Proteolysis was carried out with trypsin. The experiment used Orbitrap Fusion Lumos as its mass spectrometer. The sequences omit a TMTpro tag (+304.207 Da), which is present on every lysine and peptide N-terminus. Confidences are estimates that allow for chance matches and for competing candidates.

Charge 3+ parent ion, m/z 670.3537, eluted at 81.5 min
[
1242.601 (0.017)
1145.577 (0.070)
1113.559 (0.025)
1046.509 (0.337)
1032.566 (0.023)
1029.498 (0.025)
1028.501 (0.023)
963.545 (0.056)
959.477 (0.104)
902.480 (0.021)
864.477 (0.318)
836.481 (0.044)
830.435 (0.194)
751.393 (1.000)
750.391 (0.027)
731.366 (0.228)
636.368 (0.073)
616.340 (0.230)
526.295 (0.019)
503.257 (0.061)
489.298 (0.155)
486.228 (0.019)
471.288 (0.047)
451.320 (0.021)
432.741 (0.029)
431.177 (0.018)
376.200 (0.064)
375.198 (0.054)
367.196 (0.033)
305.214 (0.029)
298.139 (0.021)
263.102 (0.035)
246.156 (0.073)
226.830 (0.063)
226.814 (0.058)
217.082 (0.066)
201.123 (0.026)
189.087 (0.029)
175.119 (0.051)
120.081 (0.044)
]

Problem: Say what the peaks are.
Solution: 175.12 (y_1 +R) | 246.16 (y_2 +A) | 375.20 (y_3 +E) | 503.26 (y_4 +Q) | 616.34 (y_5 +L) | 731.37 (y_6 +D) | 830.44 (y_7 +V) | 959.48 (y_8 +E) | 1046.51 (y_9 +S) | 1145.58 (y_10 +V) | 489.30 (b_2 +PS) | 636.37 (b_3 +F) | 751.39 (b_4 +D) | 864.48 (b_5 +I) | 963.55 (b_6 +V) | 486.23 (y_4-NH3) | 1028.50 (y_9-H2O) | 471.29 (b_2-H2O) | 1032.57 (b_7-H2O) | 836.48 (a_5) | 189.09 (SE-CO internal) | 217.08 (SE internal) | 263.10 (FD internal) | 431.18 (SEVD internal) | 120.08 (F immonium) | 305.21 (cleaved tag) | 1029.50 (y_9-H2O iso1)

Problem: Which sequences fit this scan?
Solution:
* PSFDIVSEVDLQEAR, confident

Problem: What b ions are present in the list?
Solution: b2, b3, b4, b5 and b6.

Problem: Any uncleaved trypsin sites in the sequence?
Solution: None.